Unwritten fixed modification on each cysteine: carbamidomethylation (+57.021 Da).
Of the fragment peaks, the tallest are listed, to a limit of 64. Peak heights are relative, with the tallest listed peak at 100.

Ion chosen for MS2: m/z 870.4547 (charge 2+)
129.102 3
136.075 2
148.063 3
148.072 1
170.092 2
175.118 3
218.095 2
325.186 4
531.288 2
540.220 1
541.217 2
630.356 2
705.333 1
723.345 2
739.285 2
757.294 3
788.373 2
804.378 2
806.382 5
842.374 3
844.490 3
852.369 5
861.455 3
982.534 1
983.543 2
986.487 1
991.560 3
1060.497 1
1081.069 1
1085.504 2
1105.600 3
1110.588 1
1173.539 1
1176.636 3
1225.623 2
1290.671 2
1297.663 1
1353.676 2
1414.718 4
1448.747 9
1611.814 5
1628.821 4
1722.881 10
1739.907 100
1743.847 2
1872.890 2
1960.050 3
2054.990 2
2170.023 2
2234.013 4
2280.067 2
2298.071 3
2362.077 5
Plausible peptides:
1. KYGTNANFTLVQLDR - 99%
Mods: none | Elemental formula: C77H122N22O24 | Mass error: -3.1 ppm | Explained intensity: 58% | Bond coverage: 10 of 14 | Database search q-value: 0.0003 | Measured neutral mass: 1738.895 Da | Order taken from the database: G3-T4, T9-L10, Q12-D14
Assigned peaks: 175.118 -> y1, 531.288 -> y4, 630.356 -> y5, 844.490 -> y7, 991.560 -> y8, 1105.600 -> y9, 1176.636 -> y10, 1290.671 -> y11, 1448.747 -> y13, 1611.814 -> y14, 861.455 -> precursor-H2O^2+, 1739.907 -> precursor, 136.075 -> imm(Y)

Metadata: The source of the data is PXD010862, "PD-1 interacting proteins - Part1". The biological material was derived from Mus musculus. The sample: material: CD4+ effector T cells; extract: Strep-Tactin affinity purification of PD-1 complexes. Protease: trypsin. MS used: Orbitrap Fusion Lumos. The peak lists were processed by MaxQuant, which moves fragments of known charge to their 1+ m/z.